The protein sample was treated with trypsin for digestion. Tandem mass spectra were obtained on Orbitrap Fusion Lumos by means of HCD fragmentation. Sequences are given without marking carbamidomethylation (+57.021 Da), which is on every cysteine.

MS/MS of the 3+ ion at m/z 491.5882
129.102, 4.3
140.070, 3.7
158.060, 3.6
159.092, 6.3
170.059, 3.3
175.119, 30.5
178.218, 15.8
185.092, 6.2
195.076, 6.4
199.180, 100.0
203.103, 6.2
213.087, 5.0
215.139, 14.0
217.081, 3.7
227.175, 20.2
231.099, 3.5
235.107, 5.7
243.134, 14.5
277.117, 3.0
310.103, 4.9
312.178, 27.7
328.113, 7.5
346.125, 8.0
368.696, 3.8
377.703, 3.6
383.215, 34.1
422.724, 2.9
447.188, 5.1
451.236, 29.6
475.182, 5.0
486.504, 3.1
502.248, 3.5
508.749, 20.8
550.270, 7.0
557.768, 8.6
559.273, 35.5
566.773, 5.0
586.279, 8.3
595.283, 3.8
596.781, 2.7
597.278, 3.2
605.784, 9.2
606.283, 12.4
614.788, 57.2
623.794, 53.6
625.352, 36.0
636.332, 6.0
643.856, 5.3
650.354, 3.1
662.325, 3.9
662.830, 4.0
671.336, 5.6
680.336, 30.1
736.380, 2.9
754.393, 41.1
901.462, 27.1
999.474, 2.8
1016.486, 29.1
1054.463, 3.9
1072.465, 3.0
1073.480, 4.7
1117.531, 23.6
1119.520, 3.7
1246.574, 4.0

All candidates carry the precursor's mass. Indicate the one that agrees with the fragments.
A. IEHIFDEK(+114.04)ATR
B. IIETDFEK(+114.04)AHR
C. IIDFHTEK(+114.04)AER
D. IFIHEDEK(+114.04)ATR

The peptide is IIETDFEK(+114.04)AHR (B). Match counts for b and y ions: 3 for A, 16 for B, 5 for C and 3 for D.

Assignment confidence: 99%
Fragment annotation:
* 175.119 = y1
* 199.180 = a2
* 203.103 = internal-ET-CO
* 213.087 = internal-ET-H2O
* 215.139 = internal-IE-CO
* 217.081 = internal-TD
* 227.175 = b2
* 231.099 = internal-ET
* 243.134 = internal-IE
* 277.117 = internal-FE
* 312.178 = y2
* 328.113 = internal-ETD-H2O
* 346.125 = internal-ETD
* 368.696 = y5-H2O²⁺
* 377.703 = y5²⁺
* 383.215 = y3
* 451.236 = y6²⁺
* 508.749 = y7²⁺
* 550.270 = y8-H2O²⁺
* 559.273 = y8²⁺
* 614.788 = y9-H2O²⁺
* 623.794 = y9²⁺
* 625.352 = y4
* 671.336 = y10-H2O²⁺
* 680.336 = y10²⁺
* 736.380 = y5-H2O
* 754.393 = y5
* 901.462 = y6
* 1016.486 = y7
* 1117.531 = y8
* 1246.574 = y9